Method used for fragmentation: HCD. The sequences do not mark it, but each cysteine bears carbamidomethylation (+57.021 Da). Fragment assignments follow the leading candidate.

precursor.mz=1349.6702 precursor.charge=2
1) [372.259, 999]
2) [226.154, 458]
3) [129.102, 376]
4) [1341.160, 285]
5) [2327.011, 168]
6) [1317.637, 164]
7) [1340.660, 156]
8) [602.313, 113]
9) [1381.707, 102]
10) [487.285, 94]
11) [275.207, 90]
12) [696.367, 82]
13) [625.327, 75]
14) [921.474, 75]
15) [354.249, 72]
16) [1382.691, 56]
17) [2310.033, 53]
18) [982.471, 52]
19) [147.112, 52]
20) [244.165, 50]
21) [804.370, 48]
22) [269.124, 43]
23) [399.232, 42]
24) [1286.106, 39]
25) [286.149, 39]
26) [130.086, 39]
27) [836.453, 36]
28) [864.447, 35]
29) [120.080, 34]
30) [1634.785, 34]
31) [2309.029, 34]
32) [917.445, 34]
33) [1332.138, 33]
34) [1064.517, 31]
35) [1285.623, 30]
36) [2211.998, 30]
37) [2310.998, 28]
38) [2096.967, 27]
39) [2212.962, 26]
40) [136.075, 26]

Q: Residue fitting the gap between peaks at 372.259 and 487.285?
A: For a gap of 115.026, the match is aspartate (D), with residue mass 115.027.

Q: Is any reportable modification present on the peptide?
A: Negative.

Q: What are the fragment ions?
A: immonium F at 120.08, y1-H2O at 129.10, y1-NH3 at 130.09, y1 at 147.11, int. PK at 226.15, b2-NH3 at 269.12, y2 at 275.21, b2 at 286.15, y3-H2O at 354.25, y3 at 372.26, b3 at 399.23, y4 at 487.29, y5 at 602.31, b5 at 625.33, b6 at 696.37, y7 at 804.37, a8 at 836.45, b8 at 864.45, y8 at 917.45, b9 at 921.47, y9 at 1064.52, b13 at 1317.64, p-H2O²⁺ at 1340.66, p-NH3²⁺ at 1341.16, b22-NH3 at 2310.03

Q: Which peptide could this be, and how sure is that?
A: ERIPEAPAGPPSDFGLFLSDDDPKK
Probability correct: 99%
Other candidates: none

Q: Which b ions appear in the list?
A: b2, b3, b5, b6, b8, b9 and b13.

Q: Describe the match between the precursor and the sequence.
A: The calculated m/z comes out at 1349.6716, for an error of -1.0 ppm.

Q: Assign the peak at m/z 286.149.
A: The peak at m/z 286.149 is the ion b2, which here means the first 2 residues (ER), charge 1+.